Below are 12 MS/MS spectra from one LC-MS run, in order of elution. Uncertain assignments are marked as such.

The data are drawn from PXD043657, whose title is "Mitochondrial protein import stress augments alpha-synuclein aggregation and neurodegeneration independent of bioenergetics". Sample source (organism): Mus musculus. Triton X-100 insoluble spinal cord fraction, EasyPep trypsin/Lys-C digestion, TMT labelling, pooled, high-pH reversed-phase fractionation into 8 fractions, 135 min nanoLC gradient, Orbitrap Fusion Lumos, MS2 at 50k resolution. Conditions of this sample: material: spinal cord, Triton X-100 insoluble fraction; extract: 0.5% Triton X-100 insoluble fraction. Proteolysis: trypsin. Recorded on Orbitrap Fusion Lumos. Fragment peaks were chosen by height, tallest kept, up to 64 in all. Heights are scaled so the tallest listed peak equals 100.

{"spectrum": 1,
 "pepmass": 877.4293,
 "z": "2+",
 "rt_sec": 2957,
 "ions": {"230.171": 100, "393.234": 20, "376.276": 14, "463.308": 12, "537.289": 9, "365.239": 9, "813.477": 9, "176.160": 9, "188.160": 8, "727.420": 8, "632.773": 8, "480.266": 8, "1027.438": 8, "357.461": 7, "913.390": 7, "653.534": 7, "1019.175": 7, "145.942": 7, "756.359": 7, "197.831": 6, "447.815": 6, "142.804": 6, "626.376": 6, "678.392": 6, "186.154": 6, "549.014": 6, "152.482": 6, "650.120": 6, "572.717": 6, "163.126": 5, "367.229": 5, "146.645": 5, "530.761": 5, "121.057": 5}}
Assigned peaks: whole tag (230.171); b1 (393.234); y1 (376.276); y2 (463.308); b3 (537.289); a1 (365.239); y4 (727.420); b2 (480.266); b7 (1027.438); b6 (913.390); y3 (626.376)
Candidates:
- (+229.16)-YSGSC(+57.02)ENTYSK(+229.16): very high, 99%
Chemical formula: C69[13C]8H118N16[15N]2O26S | Cleavages seen: 8 of 10 | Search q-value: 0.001 | Species: Mus musculus | Neutral mass: 1752.844 Da | Cleavage: one end was not made by the enzyme

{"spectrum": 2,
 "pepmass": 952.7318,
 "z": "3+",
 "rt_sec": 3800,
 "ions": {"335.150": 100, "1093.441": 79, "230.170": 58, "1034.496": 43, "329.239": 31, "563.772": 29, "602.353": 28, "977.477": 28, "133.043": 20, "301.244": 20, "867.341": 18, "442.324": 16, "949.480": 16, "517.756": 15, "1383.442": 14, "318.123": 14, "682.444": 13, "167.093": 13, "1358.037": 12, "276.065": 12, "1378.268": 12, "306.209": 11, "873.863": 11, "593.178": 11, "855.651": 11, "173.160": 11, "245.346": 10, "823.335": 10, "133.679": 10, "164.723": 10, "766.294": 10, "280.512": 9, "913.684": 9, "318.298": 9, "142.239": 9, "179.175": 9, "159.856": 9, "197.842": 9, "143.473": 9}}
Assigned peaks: y2 (335.150); y9 (1093.441); whole tag (230.170); b7 (1034.496); b1 (329.239); b3 (602.353); b6 (977.477); imm C(cam) (133.043); a1 (301.244); y7 (867.341); b2 (442.324); a6 (949.480); y2-NH3 (318.123); internal-C(+57.02)D (276.065); b13-NH3²⁺ (873.863); y4-NH3 (593.178); y6 (766.294)
Candidates:
- (+229.16)-VLC(+57.02)TC(+57.02)NGHSETC(+57.02)DPETGVC(+57.02)DC(+57.02)R: high, 90%
Chemical formula: C107[13C]4H179N34[15N]O43S5 | Cleavages seen: 9 of 21 | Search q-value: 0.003 | Species: Mus musculus | Neutral mass: 2855.174 Da | Cleavage: one end was not made by the enzyme

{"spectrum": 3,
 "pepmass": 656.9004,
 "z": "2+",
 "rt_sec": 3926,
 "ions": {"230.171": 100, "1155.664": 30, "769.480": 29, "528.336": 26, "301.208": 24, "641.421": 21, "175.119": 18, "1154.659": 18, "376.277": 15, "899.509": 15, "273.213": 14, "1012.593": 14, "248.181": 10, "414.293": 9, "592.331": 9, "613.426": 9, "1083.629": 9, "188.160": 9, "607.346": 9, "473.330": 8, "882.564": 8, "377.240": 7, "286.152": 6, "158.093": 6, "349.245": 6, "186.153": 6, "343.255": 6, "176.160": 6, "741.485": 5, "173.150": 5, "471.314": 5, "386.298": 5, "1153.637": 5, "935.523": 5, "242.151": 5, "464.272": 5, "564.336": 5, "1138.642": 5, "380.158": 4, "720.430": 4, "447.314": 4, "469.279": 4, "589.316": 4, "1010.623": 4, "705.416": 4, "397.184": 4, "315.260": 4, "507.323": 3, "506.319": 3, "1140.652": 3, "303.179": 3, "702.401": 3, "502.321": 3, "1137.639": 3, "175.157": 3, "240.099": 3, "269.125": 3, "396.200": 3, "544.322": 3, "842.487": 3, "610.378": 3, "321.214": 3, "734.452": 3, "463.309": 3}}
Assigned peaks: whole tag (230.171); b6 (769.480); b4 (528.336); b1 (301.208); b5 (641.421); y1 (175.119); y8 (899.509); a1 (273.213); y9 (1012.593); b2 (414.293); a5 (613.426); b7 (882.564); y2-NH3 (286.152); y1-NH3 (158.093); a6 (741.485); b3 (471.314); a2 (386.298); b8 (1010.623); y2 (303.179); y4 (544.322); y7 (842.487)
Candidates:
- (+229.16)-ALGGLQLQQR: very high, 99%
Chemical formula: C54[13C]4H102N17[15N]O16 | Cleavages seen: 9 of 9 | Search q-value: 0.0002 | Species: Mus musculus | Neutral mass: 1311.786 Da | Cleavage: one end was not made by the enzyme

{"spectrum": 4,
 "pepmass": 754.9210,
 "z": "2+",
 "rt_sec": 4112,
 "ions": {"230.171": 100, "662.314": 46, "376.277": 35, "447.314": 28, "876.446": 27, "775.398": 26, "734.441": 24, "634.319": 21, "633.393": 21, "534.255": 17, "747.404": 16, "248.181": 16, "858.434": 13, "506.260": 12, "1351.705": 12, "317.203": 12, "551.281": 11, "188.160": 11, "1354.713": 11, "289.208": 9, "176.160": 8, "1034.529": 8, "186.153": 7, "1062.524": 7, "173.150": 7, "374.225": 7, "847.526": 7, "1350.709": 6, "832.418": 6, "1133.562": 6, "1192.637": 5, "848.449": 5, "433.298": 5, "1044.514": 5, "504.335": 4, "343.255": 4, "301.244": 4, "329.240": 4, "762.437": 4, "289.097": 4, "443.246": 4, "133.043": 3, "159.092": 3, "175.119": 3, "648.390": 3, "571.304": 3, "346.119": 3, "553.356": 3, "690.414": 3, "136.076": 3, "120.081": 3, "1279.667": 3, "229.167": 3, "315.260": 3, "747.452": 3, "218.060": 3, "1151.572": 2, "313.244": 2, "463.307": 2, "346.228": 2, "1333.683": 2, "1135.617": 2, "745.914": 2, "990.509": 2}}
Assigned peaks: whole tag (230.171); b4 (662.314); y1 (376.277); y2 (447.314); b6 (876.446); b5 (775.398); y4 (734.441); a4 (634.319); y3 (633.393); b3 (534.255); a5 (747.404); b6-H2O (858.434); a3 (506.260); b1 (317.203); a1 (289.208); a7 (1034.529); b7 (1062.524); b2 (374.225); y5 (847.526); b8 (1133.562); y8 (1192.637); a6 (848.449); b7-H2O (1044.514); internal-C(+57.02)Q (289.097); imm C(cam) (133.043); imm W (159.092); internal-GC(+57.02)Q (346.119); internal-GC(+57.02) (218.060); a2 (346.228); y7 (1135.617); precursor-H2O²⁺ (745.914)
Candidates:
- (+229.16)-SGC(+57.02)QITWAK(+229.16): very high, 99%
Chemical formula: C61[13C]8H111N15[15N]2O18S | Cleavages seen: 8 of 8 | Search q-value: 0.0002 | Species: Mus musculus | Neutral mass: 1507.827 Da | Cleavage: one end was not made by the enzyme

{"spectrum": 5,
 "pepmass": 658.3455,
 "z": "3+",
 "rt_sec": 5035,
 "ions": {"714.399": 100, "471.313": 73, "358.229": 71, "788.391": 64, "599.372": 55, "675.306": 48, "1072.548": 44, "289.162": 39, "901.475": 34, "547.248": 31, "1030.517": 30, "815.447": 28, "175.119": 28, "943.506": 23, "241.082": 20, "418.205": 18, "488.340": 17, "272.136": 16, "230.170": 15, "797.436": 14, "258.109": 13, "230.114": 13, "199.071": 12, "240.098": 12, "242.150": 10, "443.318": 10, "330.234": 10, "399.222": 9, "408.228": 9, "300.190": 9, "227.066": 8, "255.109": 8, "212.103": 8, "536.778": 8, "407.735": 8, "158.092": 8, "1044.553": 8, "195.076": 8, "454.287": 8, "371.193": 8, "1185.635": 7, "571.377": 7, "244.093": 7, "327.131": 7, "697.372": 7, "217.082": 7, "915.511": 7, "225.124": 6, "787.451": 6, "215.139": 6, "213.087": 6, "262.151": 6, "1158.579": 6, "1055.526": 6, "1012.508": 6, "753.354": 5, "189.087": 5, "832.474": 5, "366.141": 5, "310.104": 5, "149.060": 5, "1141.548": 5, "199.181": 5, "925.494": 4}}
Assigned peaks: b4 (714.399); b2 (471.313); b1 (358.229); y6 (788.391); b3 (599.372); y5 (675.306); b7 (1072.548); y2 (289.162); y7 (901.475); y4 (547.248); y8 (1030.517); b5 (815.447); y1 (175.119); b6 (943.506); y3 (418.205); y2-NH3 (272.136); whole tag (230.170); b5-H2O (797.436); internal-QE (258.109); internal-TQ (230.114); internal-DT-H2O (199.071); internal-QE-H2O (240.098); internal-LQ (242.150); a2 (443.318); a1 (330.234); internal-TQ-H2O (212.103); y1-NH3 (158.092); a7 (1044.553); b2-NH3 (454.287); internal-QEL (371.193); b8 (1185.635); a3 (571.377); internal-QD (244.093); b4-NH3 (697.372); internal-DT (217.082); a6 (915.511); a5 (787.451); y9 (1158.579); b7-NH3 (1055.526); y8-H2O (1012.508); internal-DT-CO (189.087); y9-NH3 (1141.548); b6-H2O (925.494)
Candidates:
- (+229.16)-QLQDTQELLQEENR: very high, 99%
Chemical formula: C79[13C]4H138N23[15N]O31 | Cleavages seen: 13 of 13 | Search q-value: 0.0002 | Species: Mus musculus | Neutral mass: 1972.015 Da | Cleavage: one end was not made by the enzyme

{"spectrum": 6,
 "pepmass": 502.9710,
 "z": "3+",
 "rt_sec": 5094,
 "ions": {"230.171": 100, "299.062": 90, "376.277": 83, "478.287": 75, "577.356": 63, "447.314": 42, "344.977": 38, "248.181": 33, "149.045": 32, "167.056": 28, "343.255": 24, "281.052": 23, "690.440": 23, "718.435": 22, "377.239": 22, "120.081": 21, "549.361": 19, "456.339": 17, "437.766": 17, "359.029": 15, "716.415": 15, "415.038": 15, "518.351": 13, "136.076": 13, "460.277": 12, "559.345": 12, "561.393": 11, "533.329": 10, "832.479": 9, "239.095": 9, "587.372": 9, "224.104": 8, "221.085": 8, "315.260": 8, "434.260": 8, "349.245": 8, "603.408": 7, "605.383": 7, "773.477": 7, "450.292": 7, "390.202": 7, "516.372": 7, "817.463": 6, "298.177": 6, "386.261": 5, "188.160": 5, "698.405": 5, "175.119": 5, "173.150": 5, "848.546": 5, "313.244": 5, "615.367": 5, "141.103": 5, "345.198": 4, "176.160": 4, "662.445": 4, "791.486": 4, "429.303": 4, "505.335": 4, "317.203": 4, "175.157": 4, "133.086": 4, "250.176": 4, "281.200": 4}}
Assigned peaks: whole tag (230.171); y1 (376.277); b2 (478.287); b3 (577.356); y2 (447.314); b4 (690.440); b1 (377.239); imm F (120.081); a3 (549.361); y5 (716.415); y3 (518.351); b2-H2O (460.277); b3-H2O (559.345); y4-H2O (587.372); a1 (349.245); y4 (605.383); b5-H2O (773.477); a2 (450.292); y6 (817.463); y5-H2O (698.405); a4 (662.445); b5 (791.486); y2-H2O (429.303)
Candidates:
- (+229.16)-FTVLTE(-18.01)SAAK(+229.16): moderate, 70%
- (+229.16)-FTVLTES(-18.01)AAK(+229.16): very low, 20%
The peaks do not settle the modification site.
Species: Mus musculus | Neutral mass: 1505.891 Da

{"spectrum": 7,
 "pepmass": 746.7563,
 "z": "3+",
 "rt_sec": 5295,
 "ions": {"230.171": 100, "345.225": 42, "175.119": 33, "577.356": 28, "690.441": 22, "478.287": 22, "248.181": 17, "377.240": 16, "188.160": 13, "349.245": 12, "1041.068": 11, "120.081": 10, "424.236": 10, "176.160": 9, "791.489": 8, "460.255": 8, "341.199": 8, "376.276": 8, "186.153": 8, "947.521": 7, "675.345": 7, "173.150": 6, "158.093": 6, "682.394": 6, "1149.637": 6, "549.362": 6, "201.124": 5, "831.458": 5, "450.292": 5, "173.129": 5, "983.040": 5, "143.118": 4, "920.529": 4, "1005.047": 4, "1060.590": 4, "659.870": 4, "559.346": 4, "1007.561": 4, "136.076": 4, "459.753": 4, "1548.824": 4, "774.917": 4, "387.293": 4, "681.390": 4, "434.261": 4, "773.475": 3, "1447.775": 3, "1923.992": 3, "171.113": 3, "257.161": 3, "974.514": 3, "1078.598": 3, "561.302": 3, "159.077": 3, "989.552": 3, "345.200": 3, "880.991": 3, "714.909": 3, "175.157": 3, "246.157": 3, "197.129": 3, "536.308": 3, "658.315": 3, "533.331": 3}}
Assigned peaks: nothing assigned
Candidates: none found
Neutral mass: 2237.247 Da

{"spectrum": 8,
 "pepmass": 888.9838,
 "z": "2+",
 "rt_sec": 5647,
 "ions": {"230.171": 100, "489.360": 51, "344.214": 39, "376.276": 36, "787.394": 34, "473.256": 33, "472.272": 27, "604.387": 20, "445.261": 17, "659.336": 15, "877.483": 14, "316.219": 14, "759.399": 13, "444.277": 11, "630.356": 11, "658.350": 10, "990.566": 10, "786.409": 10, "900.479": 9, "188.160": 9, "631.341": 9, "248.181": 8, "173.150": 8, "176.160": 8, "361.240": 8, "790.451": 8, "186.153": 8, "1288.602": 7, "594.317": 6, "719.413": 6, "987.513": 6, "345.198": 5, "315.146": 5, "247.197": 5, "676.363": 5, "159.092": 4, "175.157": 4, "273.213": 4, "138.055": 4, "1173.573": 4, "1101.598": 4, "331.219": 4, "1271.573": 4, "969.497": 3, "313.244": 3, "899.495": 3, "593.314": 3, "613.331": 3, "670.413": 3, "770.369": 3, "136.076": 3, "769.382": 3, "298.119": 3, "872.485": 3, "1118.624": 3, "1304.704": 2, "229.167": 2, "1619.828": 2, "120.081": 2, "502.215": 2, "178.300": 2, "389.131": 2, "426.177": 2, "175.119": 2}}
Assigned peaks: whole tag (230.171); y2 (489.360); b1 (344.214); y1 (376.276); b4 (787.394); b2 (473.256); y3 (604.387); a2 (445.261); b3 (659.336); y6 (877.483); a1 (316.219); a4 (759.399); y7 (990.566); b5 (900.479); a3 (631.341); y5 (790.451); b9 (1288.602); y4 (719.413); b6 (987.513); internal-WQ (315.146); imm W (159.092); b8 (1173.573); y8-NH3 (1101.598); b9-NH3 (1271.573); b6-H2O (969.497); b4-NH3 (770.369); b4-H2O (769.382); a5 (872.485); y8 (1118.624); y9 (1304.704); internal-SADD (389.131)
Candidates:
- (+229.16)-NQ(+0.98)WQLSADDLK(+229.16): low, 60%
- (+229.16)-N(+0.98)QWQLSADDLK(+229.16): low, 40%
The peaks do not settle the modification site.
Species: Mus musculus | Neutral mass: 1775.953 Da

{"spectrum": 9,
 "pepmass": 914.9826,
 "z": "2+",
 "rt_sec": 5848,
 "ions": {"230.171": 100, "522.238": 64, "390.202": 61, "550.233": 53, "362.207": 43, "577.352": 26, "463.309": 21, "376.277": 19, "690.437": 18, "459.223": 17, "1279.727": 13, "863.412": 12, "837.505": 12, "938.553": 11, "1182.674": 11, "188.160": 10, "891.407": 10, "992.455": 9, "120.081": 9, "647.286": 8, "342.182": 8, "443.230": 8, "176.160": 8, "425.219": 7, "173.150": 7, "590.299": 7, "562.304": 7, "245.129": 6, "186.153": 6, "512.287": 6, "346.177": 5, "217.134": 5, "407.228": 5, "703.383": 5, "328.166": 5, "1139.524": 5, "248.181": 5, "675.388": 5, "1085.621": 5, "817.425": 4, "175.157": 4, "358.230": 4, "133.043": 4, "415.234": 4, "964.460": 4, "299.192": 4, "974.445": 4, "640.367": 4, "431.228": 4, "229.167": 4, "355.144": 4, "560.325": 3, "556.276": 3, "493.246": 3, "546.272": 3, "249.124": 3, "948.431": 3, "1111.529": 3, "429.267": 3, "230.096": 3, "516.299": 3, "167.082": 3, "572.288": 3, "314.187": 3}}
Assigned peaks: whole tag (230.171); a2 (522.238); b1 (390.202); b2 (550.233); a1 (362.207); y3 (577.352); y2 (463.309); y1 (376.277); y4 (690.437); y9 (1279.727); a5 (863.412); y5 (837.505); y6 (938.553); y8 (1182.674); b5 (891.407); b6 (992.455); imm F (120.081); b3 (647.286); internal-PPF (342.182); internal-PPFT (443.230); internal-PPFTF (590.299); internal-PF (245.129); internal-PFT (346.177); internal-PF-CO (217.134); internal-PPFTFL (703.383); internal-PFT-H2O (328.166); b7 (1139.524); y7 (1085.621); imm C(cam) (133.043); a6 (964.460); b6-H2O (974.445); y9²⁺ (640.367); internal-C(+57.02)PP (355.144); y3-NH3 (560.325); internal-PFTF (493.246); internal-FT (249.124); a7 (1111.529)
Candidates:
- (+229.16)-C(+57.02)C(+57.02)PPFTFLNSK(+229.16): very high, 99%
Chemical formula: C77[13C]8H131N17[15N]2O21S2 | Cleavages seen: 10 of 10 | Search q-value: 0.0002 | Species: Mus musculus | Neutral mass: 1827.951 Da | Cleavage: one end was not made by the enzyme

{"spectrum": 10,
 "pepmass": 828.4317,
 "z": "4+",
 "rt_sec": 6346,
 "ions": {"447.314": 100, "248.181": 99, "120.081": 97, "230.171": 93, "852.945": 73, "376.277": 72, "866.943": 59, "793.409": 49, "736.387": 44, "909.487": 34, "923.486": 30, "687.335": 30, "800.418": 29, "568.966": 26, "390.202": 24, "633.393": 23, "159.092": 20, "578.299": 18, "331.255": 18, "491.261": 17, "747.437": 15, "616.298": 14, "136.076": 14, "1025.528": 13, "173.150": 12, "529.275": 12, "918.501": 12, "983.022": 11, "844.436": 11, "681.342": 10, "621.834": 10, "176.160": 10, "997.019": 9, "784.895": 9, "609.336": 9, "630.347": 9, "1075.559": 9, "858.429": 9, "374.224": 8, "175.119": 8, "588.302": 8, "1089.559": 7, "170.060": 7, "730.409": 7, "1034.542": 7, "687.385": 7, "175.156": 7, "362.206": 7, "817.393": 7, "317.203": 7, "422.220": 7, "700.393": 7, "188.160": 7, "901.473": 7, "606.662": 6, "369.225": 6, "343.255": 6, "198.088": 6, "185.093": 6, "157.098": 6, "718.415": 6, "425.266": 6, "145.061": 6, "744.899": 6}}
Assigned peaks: y2 (447.314); imm F (120.081); whole tag (230.171); y1 (376.277); b13²⁺ (866.943); b12²⁺ (793.409); b11²⁺ (736.387); b14²⁺ (923.486); y3 (633.393); imm W (159.092); b13³⁺ (578.299); b11³⁺ (491.261); y4 (747.437); b16²⁺ (1025.528); b12³⁺ (529.275); y6 (918.501); b9-NH3²⁺ (621.834); b15²⁺ (997.019); b12-NH3²⁺ (784.895); b9²⁺ (630.347); b13-NH3²⁺ (858.429); b2 (374.224); b17²⁺ (1089.559); y4-NH3 (730.409); b1 (317.203); b6²⁺ (422.220); y6-NH3 (901.473); internal-SG (145.061)
Candidates:
- (+229.16)-SGAFGH(+57.02)LFRPDNFIFGQSGAGNNWAK(+229.16): moderate, 70%
Neutral mass: 3309.698 Da

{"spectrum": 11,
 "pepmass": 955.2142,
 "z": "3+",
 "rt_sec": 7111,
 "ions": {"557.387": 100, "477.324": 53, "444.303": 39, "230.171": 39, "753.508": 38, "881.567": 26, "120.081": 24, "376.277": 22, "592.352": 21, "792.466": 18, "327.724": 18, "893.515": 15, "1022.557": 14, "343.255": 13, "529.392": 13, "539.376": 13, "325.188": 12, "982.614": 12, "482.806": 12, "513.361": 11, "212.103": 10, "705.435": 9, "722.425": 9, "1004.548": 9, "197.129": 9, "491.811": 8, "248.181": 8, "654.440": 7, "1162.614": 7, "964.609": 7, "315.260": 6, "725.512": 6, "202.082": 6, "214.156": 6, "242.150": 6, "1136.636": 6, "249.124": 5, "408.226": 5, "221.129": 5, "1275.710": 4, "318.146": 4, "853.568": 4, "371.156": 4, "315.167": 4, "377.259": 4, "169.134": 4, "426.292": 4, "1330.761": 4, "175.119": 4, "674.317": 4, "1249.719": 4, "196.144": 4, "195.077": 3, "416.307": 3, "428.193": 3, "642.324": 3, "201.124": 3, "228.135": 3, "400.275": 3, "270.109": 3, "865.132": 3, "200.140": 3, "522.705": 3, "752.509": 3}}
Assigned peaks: b3 (557.387); y2 (477.324); b2 (444.303); whole tag (230.171); b5 (753.508); b6 (881.567); imm F (120.081); y1 (376.277); y3 (592.352); y5 (792.466); y6 (893.515); y7 (1022.557); b1 (343.255); a3 (529.392); b3-H2O (539.376); internal-PVQ (325.188); b7 (982.614); y4 (705.435); y7-H2O (1004.548); internal-PV (197.129); b4 (654.440); b7-H2O (964.609); a1 (315.260); a5 (725.512); internal-SN (202.082); b18²⁺ (1136.636); internal-TF (249.124); internal-TF-CO (221.129); a6 (853.568); internal-SNL (315.167); internal-PV-CO (169.134); b2-H2O (426.292); b10 (1330.761); a2 (416.307); internal-SL (201.124); internal-VQ (228.135); internal-VQ-CO (200.140)
Candidates:
- (+229.16)-ITIPVQTFSNLQ(+0.98)IRETSLDTK(+229.16): high, 85%
Chemical formula: C122[13C]8H217N29[15N]2O40 | Cleavages seen: 15 of 20 | Species: Mus musculus | Neutral mass: 2862.621 Da

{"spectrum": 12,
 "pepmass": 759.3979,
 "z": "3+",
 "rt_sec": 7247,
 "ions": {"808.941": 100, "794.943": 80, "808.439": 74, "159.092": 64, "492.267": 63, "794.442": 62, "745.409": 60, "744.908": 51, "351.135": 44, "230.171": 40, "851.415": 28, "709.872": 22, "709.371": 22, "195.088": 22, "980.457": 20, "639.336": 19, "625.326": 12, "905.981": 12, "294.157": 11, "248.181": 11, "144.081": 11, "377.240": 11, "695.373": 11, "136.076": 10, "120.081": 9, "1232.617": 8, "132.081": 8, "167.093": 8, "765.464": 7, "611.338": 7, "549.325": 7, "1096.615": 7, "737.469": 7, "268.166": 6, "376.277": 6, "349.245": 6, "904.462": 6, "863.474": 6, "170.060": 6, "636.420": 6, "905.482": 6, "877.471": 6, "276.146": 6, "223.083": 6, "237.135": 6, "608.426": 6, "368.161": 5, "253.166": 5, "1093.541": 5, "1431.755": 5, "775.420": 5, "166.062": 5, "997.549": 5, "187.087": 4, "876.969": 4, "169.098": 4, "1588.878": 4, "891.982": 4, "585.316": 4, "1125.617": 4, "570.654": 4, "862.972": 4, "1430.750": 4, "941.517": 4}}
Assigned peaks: b12²⁺ iso1 (808.941); b12²⁺ (808.439); imm W (159.092); b2 (492.267); whole tag (230.171); b5 (851.415); b10²⁺ iso1 (709.872); b10²⁺ (709.371); b6 (980.457); b3 (639.336); b8²⁺ (625.326); b14²⁺ iso1 (905.981); internal-VHG (294.157); b1 (377.240); imm Y (136.076); imm F (120.081); b8-NH3 (1232.617); a3 (611.338); internal-PAV (268.166); a1 (349.245); b14²⁺ (905.482); b13²⁺ iso1 (877.471); y2 (368.161); b7 (1093.541); b13²⁺ (876.969)
Candidates:
- (+229.16)-FDFPDELRPAVVHGVWY: very high, 99%
Chemical formula: C107[13C]4H155N24[15N]O27 | Cleavages seen: 12 of 16 | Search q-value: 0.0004 | Species: Mus musculus | Neutral mass: 2275.172 Da | Cleavage: one end was not made by the enzyme